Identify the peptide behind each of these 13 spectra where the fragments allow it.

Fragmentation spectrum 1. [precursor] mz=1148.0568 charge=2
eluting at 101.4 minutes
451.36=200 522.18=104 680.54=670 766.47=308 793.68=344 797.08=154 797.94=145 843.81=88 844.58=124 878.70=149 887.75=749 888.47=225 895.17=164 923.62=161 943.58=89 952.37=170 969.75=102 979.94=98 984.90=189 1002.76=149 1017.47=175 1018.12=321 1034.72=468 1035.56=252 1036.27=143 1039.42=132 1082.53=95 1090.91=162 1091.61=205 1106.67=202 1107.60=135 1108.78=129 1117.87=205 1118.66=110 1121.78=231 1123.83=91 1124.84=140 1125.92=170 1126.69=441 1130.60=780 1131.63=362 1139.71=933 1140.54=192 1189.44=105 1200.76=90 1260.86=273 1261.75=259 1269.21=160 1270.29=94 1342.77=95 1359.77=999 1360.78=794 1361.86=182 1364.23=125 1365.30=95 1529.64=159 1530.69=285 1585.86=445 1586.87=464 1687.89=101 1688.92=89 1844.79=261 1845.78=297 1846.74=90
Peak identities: 451.36 y1 +K[+304.2071]; 766.47 y3 +WE; 1106.67 y6 +PNE; 1359.77 y8 +PR; 680.54 y8^2+; 1585.86 y10 +PE; 793.68 y10^2+; 887.75 y12^2+ +ST; 1017.47 y14^2+ +ME; 522.18 b4; 1189.44 b10; 1529.64 b13 +PNE; 1844.79 b15 +WE; 1342.77 y8-NH3; 1107.60 y6 isotope; 1360.78 y8 isotope; 1586.87 y10 isotope; 1845.78 b15 isotope
Proposed sequence: NFMESTPEPRPNEWEK[+304.2071]
Estimated confidence: confident
From protein: Band 4.1-like protein 2 (EPB41L2, O43491); Location: 654-669; Measured neutral mass: 2294.099 Da

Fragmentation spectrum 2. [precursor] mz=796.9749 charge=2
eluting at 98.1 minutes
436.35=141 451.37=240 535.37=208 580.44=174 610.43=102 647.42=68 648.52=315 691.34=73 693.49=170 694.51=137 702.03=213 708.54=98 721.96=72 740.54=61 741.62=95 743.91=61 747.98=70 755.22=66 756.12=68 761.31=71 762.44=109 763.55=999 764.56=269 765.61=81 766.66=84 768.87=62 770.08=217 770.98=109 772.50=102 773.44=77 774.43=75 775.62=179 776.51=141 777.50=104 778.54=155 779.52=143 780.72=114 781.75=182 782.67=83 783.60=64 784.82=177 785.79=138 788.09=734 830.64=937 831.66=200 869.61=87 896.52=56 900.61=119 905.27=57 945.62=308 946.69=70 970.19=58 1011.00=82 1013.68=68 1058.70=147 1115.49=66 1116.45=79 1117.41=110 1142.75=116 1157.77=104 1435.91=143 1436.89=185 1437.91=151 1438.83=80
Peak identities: 451.37 y1 +K[+304.2071]; 580.44 y2 +E; 693.49 y3 +L; 830.64 y4 +H; 945.62 y5 +N[+0.9840]; 1058.70 y6 +I; 1157.77 y7 +V; 436.35 b1 +[+304.2071]-M; 535.37 b2 +V; 648.52 b3 +I; 763.55 b4 +N[+0.9840]; 900.61 b5 +H; 1013.68 b6 +L; 1142.75 b7 +E; 788.09 p-H2O^2+; 764.56 b4 isotope; 831.66 y4 isotope; 946.69 y5 isotope
Proposed sequence: [+304.2071]-MVIN[+0.9840]HLEK[+304.2071]
Estimated confidence: confident
From protein: T-complex protein 1 subunit theta (CCT8, P50990); Location: 55-62; Measured neutral mass: 1591.935 Da

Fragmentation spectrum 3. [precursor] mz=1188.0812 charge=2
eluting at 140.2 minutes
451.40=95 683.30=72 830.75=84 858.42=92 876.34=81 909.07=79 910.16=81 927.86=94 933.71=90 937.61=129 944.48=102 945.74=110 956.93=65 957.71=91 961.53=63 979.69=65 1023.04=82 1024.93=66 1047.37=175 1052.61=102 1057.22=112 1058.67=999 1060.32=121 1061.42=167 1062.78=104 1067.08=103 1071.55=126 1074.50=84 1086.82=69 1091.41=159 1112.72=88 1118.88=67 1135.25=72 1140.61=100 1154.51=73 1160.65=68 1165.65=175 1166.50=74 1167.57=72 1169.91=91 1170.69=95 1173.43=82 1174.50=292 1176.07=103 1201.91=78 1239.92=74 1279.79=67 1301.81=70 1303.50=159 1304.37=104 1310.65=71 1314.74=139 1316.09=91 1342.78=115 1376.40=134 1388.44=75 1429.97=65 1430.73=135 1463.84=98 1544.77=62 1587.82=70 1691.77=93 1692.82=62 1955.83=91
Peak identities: 451.40 y1 +K[+304.2071]; 1071.55 y6; 1314.74 y8 +NE; 1429.97 y9 +D; 1060.32 b6; 1174.50 b7 +N; 1303.50 b8 +E; 1544.77 b10 +QL; 1691.77 b11 +F; 1304.37 b8 isotope; 1692.82 b11 isotope
Proposed sequence: [+304.2071]-DMC[+57.0215]SFDNEQLFTMK[+304.2071] picked at isotope +1
Estimated confidence: confident
From protein: Protein kinase C iota type (PRKCI, P41743); Location: 56-69; Measured neutral mass: 2374.148 Da (M+1 peak)

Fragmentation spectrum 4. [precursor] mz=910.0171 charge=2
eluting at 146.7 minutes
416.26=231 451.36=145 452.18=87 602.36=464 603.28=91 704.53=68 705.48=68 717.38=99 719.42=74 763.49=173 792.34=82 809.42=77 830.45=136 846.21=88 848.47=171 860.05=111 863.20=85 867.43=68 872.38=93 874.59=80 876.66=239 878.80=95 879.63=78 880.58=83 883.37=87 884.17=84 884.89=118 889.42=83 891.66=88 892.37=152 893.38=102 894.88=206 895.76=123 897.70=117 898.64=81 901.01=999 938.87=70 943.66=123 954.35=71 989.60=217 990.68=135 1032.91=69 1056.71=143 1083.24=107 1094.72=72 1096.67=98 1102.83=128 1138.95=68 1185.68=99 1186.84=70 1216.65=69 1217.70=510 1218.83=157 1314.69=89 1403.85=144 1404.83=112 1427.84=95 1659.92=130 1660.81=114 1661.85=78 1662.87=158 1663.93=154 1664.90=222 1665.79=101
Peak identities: 416.26 y3 +QLR; 602.36 y5 +AN[+0.9840]; 717.38 y6 +D; 830.45 y7 +L; 943.66 y8 +L; 1056.71 y9 +L; 1185.68 y10 +E; 1314.69 y11 +E; 1427.84 y12 +L; 763.49 b4; 876.66 b5 +L; 989.60 b6 +L; 1102.83 b7 +L; 1217.70 b8 +D; 1403.85 b10 +AN[+0.9840]; 848.47 a5; 901.01 p-H2O^2+; 603.28 y5 isotope; 990.68 b6 isotope; 1186.84 y10 isotope; 1218.83 b8 isotope; 1404.83 b10 isotope
Proposed sequence: [+304.2071]-SLEELLLDAN[+0.9840]QLR
Estimated confidence: confident
Measured neutral mass: 1818.020 Da

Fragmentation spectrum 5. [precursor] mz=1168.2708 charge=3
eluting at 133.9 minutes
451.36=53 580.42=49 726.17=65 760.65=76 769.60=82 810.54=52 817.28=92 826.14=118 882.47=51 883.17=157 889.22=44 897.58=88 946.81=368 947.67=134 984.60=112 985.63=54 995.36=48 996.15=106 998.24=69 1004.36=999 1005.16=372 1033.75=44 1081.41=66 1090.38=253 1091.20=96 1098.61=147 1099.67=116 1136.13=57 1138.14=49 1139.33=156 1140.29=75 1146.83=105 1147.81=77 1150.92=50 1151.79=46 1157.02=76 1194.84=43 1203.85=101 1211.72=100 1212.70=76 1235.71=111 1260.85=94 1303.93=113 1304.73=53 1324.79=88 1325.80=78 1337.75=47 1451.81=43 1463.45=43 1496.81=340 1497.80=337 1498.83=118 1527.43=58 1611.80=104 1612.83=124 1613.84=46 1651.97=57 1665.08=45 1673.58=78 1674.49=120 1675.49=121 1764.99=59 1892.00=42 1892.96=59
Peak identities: 451.36 y1 +K[+304.2071]; 580.42 y2 +E; 810.54 y4 +TE; 897.58 y5 +S; 984.60 y6 +S; 1098.61 y7 +N; 1211.72 y8 +L; 1324.79 y9 +I; 1496.81 y11 +GD; 1157.02 y18^2+; 1337.75 b8; 1451.81 b9 +N; 1651.97 b11 +SL; 1764.99 b12 +L; 883.17 b12^2+; 1892.96 b13 +Q; 946.81 b13^2+; 1004.36 b14^2+ +N; 1090.38 b16^2+ +GD; 1146.83 b17^2+ +I; 1303.93 b20^2+ +LNS; 985.63 y6 isotope; 1099.67 y7 isotope; 1212.70 y8 isotope; 1325.80 y9 isotope; 1497.80 y11 isotope
Proposed sequence: [+304.2071]-IRQ[+0.9840]EDENFNSLLQNGDILNSSTEEK[+304.2071]
Estimated confidence: unlikely
Other contenders: [+304.2071]-IRQEDENFNSLLQN[+0.9840]GDILNSSTEEK[+304.2071] (unlikely); [+304.2071]-IR[+0.9840]QEDENFNSLLQNGDILNSSTEEK[+304.2071] (unlikely); [+304.2071]-IRQEDEN[+0.9840]FNSLLQNGDILNSSTEEK[+304.2071] (unlikely)
Too few site-determining ions to place the modification firmly.
Measured neutral mass: 3501.791 Da

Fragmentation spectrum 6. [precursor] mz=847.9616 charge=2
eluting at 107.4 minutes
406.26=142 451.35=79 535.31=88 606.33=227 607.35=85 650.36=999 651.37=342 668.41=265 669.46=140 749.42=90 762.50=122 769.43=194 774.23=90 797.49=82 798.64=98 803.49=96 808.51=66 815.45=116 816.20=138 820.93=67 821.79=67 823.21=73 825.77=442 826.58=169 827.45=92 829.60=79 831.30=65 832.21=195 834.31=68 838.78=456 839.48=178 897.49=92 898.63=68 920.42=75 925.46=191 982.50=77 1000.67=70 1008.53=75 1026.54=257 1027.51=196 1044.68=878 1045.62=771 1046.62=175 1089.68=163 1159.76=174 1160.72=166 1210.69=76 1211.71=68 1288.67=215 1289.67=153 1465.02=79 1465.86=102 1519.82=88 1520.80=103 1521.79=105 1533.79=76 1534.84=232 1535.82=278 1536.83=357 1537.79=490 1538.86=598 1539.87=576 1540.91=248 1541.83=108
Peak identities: 668.41 y6; 1044.68 y9 +FQT; 1159.76 y10 +D; 1288.67 y11 +E; 406.26 b1 +[+304.2071]-T; 535.31 b2 +E; 650.36 b3 +D; 797.49 b4 +F; 925.46 b5 +Q; 1026.54 b6 +T; 1210.69 b8 +PS; 1519.82 b11 +PVL; 1008.53 b6-H2O; 769.43 y7 or a4; 897.49 y8 or a5; 838.78 p-H2O^2+; 651.37 b3 isotope; 669.46 y6 isotope; 1027.51 b6 isotope; 1211.71 b8 isotope; 1520.80 b11 isotope
Proposed sequence: [+304.2071]-TEDFQTPSPVLR picked at isotope +1
Estimated confidence: confident
From protein: Centrosome-associated protein 350 (CEP350, Q5VT06); Location: 2199-2210; Measured neutral mass: 1693.909 Da (M+1 peak)

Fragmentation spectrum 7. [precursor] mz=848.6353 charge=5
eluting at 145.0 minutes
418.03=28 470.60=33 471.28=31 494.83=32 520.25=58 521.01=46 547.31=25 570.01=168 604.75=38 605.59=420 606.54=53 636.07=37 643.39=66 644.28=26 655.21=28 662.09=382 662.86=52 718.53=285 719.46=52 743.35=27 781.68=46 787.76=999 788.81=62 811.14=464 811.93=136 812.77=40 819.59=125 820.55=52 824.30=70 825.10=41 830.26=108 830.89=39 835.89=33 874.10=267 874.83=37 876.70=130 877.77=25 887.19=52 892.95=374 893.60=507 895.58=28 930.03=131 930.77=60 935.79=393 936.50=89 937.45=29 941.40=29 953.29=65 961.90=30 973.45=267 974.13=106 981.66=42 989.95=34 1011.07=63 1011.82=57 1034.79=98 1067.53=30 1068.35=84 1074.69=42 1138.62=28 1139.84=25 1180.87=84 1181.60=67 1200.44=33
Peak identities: 819.59 y15^2+; 981.66 y19^2+; 1074.69 y21^2+ +GE; 1180.87 y23^2+ +PD; 787.76 y23^3+; 830.26 y24^3+ +Q; 874.10 y25^3+ +M; 892.95 y26^3+ +G; 935.79 y27^3+ +Q; 973.45 y28^3+ +L; 1034.79 y30^3+ +AL; 643.39 b3 +[+304.2071]-LPQ; 1138.62 b8; 570.01 b8^2+; 605.59 b9^2+ +A; 662.09 b10^2+ +L; 718.53 b11^2+ +L; 811.14 b13^2+ +QG; 876.70 b14^2+ +M; 644.28 b3 isotope
Proposed sequence: [+304.2071]-LPQPEAVVALLQGMQPDGEGPVAPGGWHN[+0.9840]GPHAPWAPR
Estimated confidence: probable
From protein: Protein scribble homolog (SCRIB, Q14160); Location: 619-656; Measured neutral mass: 4238.140 Da

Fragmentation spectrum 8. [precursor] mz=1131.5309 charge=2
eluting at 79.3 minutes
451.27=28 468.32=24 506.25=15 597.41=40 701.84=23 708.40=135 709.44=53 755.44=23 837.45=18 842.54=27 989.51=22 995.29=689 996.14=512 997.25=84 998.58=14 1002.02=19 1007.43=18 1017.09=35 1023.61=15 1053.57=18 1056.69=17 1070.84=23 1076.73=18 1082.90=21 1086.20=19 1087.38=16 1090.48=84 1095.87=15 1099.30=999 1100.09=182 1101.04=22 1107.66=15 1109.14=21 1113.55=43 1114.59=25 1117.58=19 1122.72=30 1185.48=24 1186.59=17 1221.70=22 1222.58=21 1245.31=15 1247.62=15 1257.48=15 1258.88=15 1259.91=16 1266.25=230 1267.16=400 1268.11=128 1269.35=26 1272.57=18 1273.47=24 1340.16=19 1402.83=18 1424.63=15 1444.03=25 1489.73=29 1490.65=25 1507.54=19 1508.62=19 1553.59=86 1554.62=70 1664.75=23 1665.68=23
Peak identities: 451.27 y1 +K[+304.2071]; 708.40 y3 +PC[+57.0215]; 837.45 y4 +E; 1185.48 y7 +STC[+57.0215]; 1664.75 y12; 468.32 b1 +[+304.2071]-Y; 597.41 b2 +E; 755.44 b4 +SA; 842.54 b5 +S; 989.51 b6 +M[+15.9949]; 1553.59 b11; 1489.73 y10-NH3; 709.44 y3 isotope; 1186.59 y7 isotope; 1490.65 y10-NH3 isotope; 1554.62 b11 isotope; 1665.68 y12 isotope
Proposed sequence: [+304.2071]-YESASM[+15.9949]SSTC[+57.0215]EPC[+57.0215]K[+304.2071] picked at isotope +1
Estimated confidence: probable
From protein: Pericentriolar material 1 protein (PCM1, Q15154); Location: 1316-1329; Measured neutral mass: 2261.047 Da (M+1 peak)

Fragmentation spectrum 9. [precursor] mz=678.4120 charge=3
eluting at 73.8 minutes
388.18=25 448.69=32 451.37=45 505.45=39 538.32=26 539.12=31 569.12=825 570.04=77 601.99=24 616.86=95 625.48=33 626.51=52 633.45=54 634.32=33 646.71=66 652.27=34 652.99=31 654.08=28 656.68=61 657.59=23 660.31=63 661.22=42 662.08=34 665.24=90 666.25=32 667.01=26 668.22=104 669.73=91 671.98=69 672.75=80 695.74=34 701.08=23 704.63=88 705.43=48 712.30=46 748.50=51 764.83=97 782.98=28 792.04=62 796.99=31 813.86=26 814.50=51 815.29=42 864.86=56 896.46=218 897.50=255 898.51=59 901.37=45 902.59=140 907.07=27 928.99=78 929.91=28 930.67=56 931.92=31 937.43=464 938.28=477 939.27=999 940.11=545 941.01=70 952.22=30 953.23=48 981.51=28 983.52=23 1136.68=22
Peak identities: 451.37 y1 +K[+304.2071]; 538.32 y2 +S; 625.48 y3 +S; 712.30 y4 +S; 896.46 y6 +PS; 665.24 y7^2+ +K[+304.2071]; 764.83 y9^2+ +Q[+0.9840]A; 814.50 y10^2+ +V; 505.45 b2 +[+304.2071]-TV; 569.12 b5^2+ +Q[+0.9840]AK[+304.2071]; 704.63 b8^2+ +PSS; 748.50 b9^2+ +S; 792.04 b10^2+ +S; 672.75 p-H2O^3+
Proposed sequence: [+304.2071]-TVQ[+0.9840]AK[+304.2071]PSSSSK[+304.2071]
Estimated confidence: likely
Other contenders: [+304.2071]-TVQAK[+304.2071]PSSSSK[+304.2071] picked at isotope +1 (unlikely)
The extra dalton could be deamidation or an isotope peak.
From protein: Glutamine and serine-rich protein 1 (QSER1, Q2KHR3); Location: 1456-1466; Measured neutral mass: 2032.214 Da

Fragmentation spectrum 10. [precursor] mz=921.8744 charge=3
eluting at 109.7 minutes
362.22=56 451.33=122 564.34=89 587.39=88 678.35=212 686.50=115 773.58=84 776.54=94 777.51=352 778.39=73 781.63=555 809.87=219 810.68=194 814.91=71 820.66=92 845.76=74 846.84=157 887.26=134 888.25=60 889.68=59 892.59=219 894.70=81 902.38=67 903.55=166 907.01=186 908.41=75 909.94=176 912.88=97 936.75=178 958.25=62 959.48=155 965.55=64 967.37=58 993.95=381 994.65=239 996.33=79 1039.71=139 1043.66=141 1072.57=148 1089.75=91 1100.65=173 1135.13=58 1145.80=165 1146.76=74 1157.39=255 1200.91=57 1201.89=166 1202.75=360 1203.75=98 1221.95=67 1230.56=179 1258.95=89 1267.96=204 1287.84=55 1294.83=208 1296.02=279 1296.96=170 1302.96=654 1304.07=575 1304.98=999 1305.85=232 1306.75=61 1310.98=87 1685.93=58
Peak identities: 451.33 y1 +K[+304.2071]; 564.34 y2 +L; 678.35 y3 +N; 777.51 y4 +V; 892.59 y5 +D; 1145.80 y8 +PGV; 1202.75 y9 +G; 996.33 y13^2+; 1039.71 y14^2+ +S; 1201.89 y17^2+ +PQV; 362.22 b1 +[+304.2071]-G; 587.39 b3 +PQ; 686.50 b4 +V; 773.58 b5 +S; 781.63 b9^2+; 887.26 b12^2+ +GPG; 936.75 b13^2+ +V; 993.95 b14^2+ +D; 1043.66 b15^2+ +V; 1100.65 b16^2+ +N; 1157.39 b17^2+ +L; 778.39 y4 isotope; 1146.76 y8 isotope; 1203.75 y9 isotope
Proposed sequence: [+304.2071]-GPQVSGE[+57.0215]LK[+304.2071]GPGVDVNLK[+304.2071]
Estimated confidence: unlikely
Measured neutral mass: 2762.601 Da

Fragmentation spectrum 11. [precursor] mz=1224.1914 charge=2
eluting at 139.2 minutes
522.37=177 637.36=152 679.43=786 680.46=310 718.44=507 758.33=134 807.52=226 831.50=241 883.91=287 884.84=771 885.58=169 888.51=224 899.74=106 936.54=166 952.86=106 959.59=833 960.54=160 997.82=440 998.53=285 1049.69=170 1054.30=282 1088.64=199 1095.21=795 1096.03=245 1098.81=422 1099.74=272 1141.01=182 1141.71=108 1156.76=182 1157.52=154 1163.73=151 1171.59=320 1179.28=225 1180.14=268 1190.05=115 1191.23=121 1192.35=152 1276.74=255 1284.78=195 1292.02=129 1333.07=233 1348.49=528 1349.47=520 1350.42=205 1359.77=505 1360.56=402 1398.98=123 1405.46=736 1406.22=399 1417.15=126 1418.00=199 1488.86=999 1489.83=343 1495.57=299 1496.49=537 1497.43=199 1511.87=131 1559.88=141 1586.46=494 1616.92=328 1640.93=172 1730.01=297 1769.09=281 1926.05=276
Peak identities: 522.37 y2 +AK[+304.2071]; 637.36 y3 +D; 807.52 y5 +GL; 936.54 y6 +E; 1049.69 y7 +I; 1163.73 y8 +N; 1276.74 y9 +I; 1488.86 y11 +PD; 1559.88 y12 +A; 1616.92 y13 +G; 1730.01 y14 +L; 718.44 b4; 831.50 b5 +L; 888.51 b6 +G; 959.59 b7 +A; 1171.59 b9 +PD; 1284.78 b10 +I; 1511.87 b12 +NI; 1640.93 b13 +E; 1926.05 b16 +GLD; 960.54 b7 isotope; 1489.83 y11 isotope
Proposed sequence: [+304.2071]-VQAN[+0.9840]LGAPDINIEGLDAK[+304.2071]
Estimated confidence: probable
Other contenders: [+304.2071]-VQ[+0.9840]ANLGAPDINIEGLDAK[+304.2071] (unlikely)
Too few site-determining ions to place the modification firmly.
From protein: Neuroblast differentiation-associated protein AHNAK (AHNAK, Q09666); Location: 5164-5181; Measured neutral mass: 2446.368 Da

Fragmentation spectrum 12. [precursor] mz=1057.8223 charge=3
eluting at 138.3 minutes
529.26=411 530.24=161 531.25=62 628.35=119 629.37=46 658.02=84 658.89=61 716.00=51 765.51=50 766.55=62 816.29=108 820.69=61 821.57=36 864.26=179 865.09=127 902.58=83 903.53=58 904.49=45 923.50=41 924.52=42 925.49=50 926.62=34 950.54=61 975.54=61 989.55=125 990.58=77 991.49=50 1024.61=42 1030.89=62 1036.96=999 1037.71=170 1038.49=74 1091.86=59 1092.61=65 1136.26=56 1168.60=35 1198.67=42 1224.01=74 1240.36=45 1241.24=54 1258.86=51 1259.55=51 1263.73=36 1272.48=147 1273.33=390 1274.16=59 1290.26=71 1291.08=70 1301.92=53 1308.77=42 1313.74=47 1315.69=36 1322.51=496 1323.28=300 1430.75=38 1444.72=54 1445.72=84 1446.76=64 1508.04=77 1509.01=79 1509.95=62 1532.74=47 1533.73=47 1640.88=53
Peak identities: none made
Proposed sequence: unidentified
Measured neutral mass: 3170.445 Da

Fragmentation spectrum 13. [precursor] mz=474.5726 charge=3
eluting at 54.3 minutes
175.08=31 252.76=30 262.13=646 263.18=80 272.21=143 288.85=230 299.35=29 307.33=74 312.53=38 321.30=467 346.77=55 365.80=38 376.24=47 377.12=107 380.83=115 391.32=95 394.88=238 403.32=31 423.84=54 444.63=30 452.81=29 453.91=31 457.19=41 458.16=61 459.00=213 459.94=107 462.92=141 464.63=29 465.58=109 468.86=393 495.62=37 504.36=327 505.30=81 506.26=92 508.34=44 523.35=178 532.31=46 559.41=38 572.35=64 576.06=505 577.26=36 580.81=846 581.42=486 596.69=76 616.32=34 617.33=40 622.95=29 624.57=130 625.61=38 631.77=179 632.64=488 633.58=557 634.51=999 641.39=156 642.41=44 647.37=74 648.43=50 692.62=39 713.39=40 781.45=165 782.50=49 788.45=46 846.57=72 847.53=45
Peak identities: 175.08 y1 +R; 262.13 y2 +S; 377.12 y3 +N[+0.9840]; 506.26 y4 +E; 634.51 y5 +Q; 781.45 y6 +F; 391.32 y6^2+; 376.24 b1 +[+304.2071]-A; 504.36 b2 +Q; 641.39 b3 +H; 321.30 b3^2+; 788.45 b4 +F; 394.88 b4^2+; 459.00 b5^2+ +Q; 523.35 b6^2+ +E; 580.81 b7^2+ +N[+0.9840]; 624.57 b8^2+ +S; 468.86 p-H2O^3+; 505.30 b2 isotope; 642.41 b3 isotope; 782.50 y6 isotope
Proposed sequence: [+304.2071]-AQHFQEN[+0.9840]SR
Estimated confidence: confident
From protein: Propionyl-CoA carboxylase alpha chain, mitochondrial (PCCA, P05165); Location: 540-548; Measured neutral mass: 1420.696 Da

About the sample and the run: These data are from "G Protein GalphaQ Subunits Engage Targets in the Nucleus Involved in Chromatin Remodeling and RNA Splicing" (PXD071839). Source species: Homo sapiens. Recorded for this sample: strain: HEK293A; material: cells; extract: streptavidin pulldown of biotinylated proteins; multiplexed conditions: Galphaq(Q209L)-TurboID, Galphaq(wild type)-TurboID, TurboID-CaaX control. Protein cleavage by trypsin. Data were collected with CID fragmentation on Orbitrap Fusion. Expect fragment mass errors of up to 0.5 m/z.